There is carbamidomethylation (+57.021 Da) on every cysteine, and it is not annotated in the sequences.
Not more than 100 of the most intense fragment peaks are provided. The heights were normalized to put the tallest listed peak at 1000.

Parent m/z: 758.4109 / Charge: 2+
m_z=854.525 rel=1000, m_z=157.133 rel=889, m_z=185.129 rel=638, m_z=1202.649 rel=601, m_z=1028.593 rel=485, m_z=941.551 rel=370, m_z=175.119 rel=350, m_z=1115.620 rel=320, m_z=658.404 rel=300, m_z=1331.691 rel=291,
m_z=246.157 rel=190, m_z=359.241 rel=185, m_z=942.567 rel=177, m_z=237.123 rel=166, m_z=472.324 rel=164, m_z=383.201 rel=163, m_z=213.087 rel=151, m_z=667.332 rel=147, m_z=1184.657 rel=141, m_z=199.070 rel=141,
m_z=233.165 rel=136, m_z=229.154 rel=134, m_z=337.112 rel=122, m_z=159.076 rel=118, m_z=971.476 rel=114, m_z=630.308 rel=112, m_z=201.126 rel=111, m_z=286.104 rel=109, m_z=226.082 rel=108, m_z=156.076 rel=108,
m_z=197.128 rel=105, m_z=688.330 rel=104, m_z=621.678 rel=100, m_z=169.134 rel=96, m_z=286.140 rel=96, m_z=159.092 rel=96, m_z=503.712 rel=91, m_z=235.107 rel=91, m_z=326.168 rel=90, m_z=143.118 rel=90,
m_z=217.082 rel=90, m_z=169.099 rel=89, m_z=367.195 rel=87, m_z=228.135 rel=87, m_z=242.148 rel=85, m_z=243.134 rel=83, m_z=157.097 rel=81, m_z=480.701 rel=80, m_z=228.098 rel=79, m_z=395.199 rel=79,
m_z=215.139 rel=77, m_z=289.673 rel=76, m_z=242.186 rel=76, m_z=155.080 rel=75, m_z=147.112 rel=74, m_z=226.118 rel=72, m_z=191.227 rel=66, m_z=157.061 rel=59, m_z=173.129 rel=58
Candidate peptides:
- ALESSSSPVWLLAR [confident, 99%]
Mods: none; Calculated monoisotopic mass: 1514.8093 Da; Error: -1.3 ppm; Intensity explained: 62%; Cleavages seen: 11 of 13; From protein: Protein SGT1 A (MMYC01_204879, A0A175W2N7); Position in protein: 29-42; Species: Madurella mycetomatis; Stretches of unproven order: A1-L2, P8-V9
Peak assignments: y(1) at 175.119, y(2) at 246.157, y(3) at 359.241, y(4) at 472.324, y(5) at 658.404, y(7) at 854.525, y(8) at 941.551, y(9) at 1028.593, y(10) at 1115.620, y(11) at 1202.649, y(12) at 1331.691, b(2) at 185.129, a(2) at 157.133, internal-PV-CO at 169.134, internal-PV at 197.128, internal-ES-H2O at 199.070, internal-LE-CO at 215.139, internal-ES at 217.082, internal-LE at 243.134, immonium W at 159.092

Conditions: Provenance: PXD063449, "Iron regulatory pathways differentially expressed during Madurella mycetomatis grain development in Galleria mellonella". The sample was obtained from Madurella mycetomatis. Sample conditions: strain: MM55; material: mycelia; treatment: iron limitation; time: 7 days; medium: iron-deplete yeast nitrogen base with glucose and glutamine, pH 6.5; extract: SDS lysate, FASP tryptic digest. Digested with trypsin. Setup: Q Exactive, HCD.